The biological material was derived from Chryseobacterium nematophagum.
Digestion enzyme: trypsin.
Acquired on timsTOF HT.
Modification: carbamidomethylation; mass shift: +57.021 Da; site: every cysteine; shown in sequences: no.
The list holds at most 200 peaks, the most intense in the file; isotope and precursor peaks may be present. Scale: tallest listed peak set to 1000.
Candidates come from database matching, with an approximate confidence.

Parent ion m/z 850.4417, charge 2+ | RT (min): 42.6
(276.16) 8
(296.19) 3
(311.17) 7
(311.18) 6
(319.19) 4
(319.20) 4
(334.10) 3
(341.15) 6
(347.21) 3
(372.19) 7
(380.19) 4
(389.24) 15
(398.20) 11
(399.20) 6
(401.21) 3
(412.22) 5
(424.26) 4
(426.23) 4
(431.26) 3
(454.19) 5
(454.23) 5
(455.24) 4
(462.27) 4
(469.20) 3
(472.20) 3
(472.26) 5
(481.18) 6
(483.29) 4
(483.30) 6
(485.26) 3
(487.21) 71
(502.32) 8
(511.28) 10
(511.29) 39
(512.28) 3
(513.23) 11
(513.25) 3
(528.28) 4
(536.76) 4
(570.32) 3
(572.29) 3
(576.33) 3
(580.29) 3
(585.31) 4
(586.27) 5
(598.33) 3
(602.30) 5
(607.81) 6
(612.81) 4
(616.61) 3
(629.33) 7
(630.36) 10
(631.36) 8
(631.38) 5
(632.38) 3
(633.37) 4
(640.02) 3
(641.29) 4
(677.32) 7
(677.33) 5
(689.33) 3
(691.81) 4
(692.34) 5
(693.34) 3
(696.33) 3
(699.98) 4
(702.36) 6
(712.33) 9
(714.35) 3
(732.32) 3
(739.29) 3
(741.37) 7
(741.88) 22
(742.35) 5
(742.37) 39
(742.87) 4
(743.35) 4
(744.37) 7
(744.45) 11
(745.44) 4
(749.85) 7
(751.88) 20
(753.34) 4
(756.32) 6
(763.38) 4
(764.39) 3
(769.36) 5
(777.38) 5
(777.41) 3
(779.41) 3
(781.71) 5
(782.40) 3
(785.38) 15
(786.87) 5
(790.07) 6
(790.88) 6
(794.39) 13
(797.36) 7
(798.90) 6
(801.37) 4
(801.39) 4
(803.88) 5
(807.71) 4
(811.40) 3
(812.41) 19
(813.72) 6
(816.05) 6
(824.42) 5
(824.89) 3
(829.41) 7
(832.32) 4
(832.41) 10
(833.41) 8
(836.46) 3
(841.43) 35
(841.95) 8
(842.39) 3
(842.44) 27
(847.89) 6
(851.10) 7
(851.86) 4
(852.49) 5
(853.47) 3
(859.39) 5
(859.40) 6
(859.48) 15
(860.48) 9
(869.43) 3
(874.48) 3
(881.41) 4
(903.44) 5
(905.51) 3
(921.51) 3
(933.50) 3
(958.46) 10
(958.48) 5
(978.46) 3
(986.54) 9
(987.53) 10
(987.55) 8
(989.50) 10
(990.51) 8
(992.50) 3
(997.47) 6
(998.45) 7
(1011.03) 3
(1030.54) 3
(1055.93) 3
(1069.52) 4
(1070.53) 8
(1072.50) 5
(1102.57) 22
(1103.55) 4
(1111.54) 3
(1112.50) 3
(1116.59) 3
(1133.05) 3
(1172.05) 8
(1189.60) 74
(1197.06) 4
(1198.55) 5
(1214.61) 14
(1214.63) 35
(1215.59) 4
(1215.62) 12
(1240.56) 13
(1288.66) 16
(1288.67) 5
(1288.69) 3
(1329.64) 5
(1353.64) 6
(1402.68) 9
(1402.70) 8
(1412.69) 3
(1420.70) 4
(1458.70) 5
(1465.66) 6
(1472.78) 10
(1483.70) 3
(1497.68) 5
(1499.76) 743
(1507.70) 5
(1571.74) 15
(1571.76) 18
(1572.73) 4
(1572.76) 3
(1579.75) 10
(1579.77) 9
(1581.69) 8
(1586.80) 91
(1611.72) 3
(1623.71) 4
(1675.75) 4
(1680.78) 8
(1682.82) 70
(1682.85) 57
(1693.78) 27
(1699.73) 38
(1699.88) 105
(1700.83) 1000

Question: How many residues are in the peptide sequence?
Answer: The peptide is 15 residues long.

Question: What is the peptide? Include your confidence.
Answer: ISPNVSDQDLEILEK [0.99]

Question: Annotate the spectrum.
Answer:
276.16  y2
389.24  y3
398.20  internal SPNV
412.22  b4
472.20  internal DQDL
485.26  y8-H2O^2
502.32  y4
511.29  b5
696.33  b7-NH3
741.88  y13-NH3^2
744.45  y6
841.43  prec-H2O^2
859.48  y7
860.48  y7 iso1
1069.52  b10
1102.57  y9
1189.60  y10
1198.55  b11
1288.66  y11
1402.70  y12
1499.76  y13
1586.80  y14
1699.88  prec

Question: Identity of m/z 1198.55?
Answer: What appears at m/z 1198.55 is b11, namely the first 11 residues (ISPNVSDQDLE), charge 1+.

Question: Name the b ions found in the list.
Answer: b4, b5, b10 and b11.

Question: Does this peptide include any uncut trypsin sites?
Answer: Missed cleavages: none.